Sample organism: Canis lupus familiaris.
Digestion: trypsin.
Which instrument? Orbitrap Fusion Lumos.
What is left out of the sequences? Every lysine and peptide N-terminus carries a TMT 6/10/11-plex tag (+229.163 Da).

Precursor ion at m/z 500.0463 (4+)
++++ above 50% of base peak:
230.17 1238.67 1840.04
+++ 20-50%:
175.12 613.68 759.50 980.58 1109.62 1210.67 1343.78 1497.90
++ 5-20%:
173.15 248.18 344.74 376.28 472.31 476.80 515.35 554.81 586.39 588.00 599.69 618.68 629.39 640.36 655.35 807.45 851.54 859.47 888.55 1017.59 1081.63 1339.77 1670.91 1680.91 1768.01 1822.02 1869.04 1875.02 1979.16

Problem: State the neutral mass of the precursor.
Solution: In daltons, 1996.156, from (m/z − 1.00728) × 4.

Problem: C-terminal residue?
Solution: Arginine, symbol R.

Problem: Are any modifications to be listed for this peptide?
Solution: No, there is none to report.

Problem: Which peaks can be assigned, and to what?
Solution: 175.12 y1, 759.50 y4, 888.55 y5, 1017.59 y6, 655.35 y8^2+, 344.74 b2^2+, 851.54 b3, 980.58 b4, 1109.62 b5, 1238.67 b6, 515.35 y2-NH3, 629.39 y3-NH3, 1081.63 a5, 1210.67 a6, 230.17 intact tag

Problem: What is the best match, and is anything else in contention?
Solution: TKYEEEINKR [very high]

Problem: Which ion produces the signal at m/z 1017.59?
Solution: m/z 1017.59 is y6: the last 6 residues (EEINKR), charge 1+.

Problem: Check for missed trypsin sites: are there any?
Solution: 2, on the C-terminal side of K2 and K9.